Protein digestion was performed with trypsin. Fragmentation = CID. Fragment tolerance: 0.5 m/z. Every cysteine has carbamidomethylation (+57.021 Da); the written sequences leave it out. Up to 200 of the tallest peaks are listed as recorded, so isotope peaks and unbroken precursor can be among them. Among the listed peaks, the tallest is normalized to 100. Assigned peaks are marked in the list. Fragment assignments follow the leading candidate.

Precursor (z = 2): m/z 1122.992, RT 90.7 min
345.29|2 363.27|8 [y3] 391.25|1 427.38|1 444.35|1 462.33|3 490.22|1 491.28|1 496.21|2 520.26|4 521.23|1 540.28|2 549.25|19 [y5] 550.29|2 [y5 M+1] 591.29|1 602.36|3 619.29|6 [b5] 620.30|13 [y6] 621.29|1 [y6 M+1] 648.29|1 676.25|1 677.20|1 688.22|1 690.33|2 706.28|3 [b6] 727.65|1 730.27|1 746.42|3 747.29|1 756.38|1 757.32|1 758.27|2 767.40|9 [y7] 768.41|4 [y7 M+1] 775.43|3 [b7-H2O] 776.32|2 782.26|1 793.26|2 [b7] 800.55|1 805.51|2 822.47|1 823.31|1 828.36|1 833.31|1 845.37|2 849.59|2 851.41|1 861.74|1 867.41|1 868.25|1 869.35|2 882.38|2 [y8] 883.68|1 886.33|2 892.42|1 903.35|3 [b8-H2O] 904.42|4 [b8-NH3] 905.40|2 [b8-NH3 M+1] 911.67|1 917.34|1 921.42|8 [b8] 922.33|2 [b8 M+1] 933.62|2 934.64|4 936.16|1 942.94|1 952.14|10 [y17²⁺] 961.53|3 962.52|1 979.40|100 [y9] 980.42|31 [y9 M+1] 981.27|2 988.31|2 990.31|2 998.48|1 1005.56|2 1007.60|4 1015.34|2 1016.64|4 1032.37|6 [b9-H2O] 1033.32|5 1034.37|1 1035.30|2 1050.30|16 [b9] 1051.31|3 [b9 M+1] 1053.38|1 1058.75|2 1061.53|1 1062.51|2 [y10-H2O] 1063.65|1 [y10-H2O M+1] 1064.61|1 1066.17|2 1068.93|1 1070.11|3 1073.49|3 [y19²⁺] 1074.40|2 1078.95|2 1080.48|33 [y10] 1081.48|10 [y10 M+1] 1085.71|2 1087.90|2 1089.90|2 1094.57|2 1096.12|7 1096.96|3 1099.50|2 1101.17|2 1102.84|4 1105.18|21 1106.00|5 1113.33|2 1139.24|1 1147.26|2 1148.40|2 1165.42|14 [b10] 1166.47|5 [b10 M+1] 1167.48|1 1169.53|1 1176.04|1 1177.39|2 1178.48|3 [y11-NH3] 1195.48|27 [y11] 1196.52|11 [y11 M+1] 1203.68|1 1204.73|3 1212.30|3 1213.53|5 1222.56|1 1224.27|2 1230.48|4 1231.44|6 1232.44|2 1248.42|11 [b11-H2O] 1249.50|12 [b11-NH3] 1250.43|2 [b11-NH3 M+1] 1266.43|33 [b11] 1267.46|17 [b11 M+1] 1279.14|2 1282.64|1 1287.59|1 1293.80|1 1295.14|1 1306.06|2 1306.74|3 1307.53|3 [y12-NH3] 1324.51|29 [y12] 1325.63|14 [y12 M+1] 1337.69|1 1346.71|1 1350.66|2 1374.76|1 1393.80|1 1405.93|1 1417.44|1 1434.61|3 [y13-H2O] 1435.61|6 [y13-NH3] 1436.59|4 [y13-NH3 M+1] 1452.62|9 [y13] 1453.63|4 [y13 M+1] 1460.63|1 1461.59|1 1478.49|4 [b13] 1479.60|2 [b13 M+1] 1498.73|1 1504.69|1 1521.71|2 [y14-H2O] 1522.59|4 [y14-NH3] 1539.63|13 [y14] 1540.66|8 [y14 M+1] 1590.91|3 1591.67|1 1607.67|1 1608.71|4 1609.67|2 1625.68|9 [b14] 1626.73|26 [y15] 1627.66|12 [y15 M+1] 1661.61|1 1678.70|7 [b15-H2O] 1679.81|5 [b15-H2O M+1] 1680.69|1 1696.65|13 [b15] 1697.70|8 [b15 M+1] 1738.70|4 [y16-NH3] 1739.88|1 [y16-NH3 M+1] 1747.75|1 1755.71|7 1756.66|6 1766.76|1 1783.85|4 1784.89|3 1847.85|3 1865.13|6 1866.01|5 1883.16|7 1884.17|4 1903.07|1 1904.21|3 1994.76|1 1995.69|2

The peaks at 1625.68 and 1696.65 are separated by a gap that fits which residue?
Taking the difference yields 70.97, in agreement with alanine (A), residue mass 71.04.

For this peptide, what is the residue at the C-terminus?
The residue is lysine (K).

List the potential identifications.
VNEFESSQEDTPDFASVESK (0.99)

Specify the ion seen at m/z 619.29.
At m/z 619.29: b5, corresponding to the first 5 residues (VNEFE), charge 1+.

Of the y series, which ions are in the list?
y3, y5, y6, y7, y8, y9, y10, y11, y12, y13, y14, y15, y17 and y19.

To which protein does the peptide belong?
Mitochondrial assembly of ribosomal large subunit protein 1 (A0A8W8KZU0), residues 92 to 111.

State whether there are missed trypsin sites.
Zero missed sites.